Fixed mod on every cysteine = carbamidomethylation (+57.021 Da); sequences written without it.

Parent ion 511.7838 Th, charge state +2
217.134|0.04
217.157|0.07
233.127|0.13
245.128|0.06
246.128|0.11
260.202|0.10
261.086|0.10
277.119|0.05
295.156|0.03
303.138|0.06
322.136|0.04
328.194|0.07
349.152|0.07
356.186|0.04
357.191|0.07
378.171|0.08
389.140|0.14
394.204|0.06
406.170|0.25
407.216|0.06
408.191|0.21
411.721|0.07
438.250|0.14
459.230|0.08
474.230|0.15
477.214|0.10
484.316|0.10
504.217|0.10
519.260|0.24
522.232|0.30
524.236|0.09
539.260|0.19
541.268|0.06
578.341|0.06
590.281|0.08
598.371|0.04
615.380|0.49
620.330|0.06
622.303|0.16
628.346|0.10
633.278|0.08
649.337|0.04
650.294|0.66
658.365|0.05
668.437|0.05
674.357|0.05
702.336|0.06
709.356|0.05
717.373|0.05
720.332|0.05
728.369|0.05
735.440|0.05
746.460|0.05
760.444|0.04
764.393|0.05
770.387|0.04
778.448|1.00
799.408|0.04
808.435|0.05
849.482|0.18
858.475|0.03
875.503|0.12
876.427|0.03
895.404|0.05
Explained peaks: 778.45 [y6], 650.29 [b5], 615.38 [y5], 522.23 [b4], 406.17 [internal YNQ], 519.26 [internal YNQL], 408.19 [b3], 849.48 [y7], 260.20 [y2], 484.32 [y4-17], 504.22 [b4-18], 349.15 [internal AYN], 245.13 [b2], 217.13 [a2]
Peptide call: [Delta:H(2)C(2)]-FAYNQLIK - 0.90
Modifications: an acetaldehyde adduct on the N-terminus; Explained intensity: 51%; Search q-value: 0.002; Source protein: Collagen alpha-2(VI) chain (Col6a2, Q02788); Protein positions: 724-731; Taxon: Mus musculus; Neutral mass: 1021.553 Da

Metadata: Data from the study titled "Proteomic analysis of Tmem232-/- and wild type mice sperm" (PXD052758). Material from Mus musculus was analysed. Recorded for this sample: material: sperm from caudal epididymis; time: 8 weeks old; multiplexed genotypes: Tmem232 knockout and wild type. The protease used was trypsin. Acquisition instrument: timsTOF Pro. Multiply charged fragments may be listed at their singly charged m/z, since the data were charge-deconvoluted.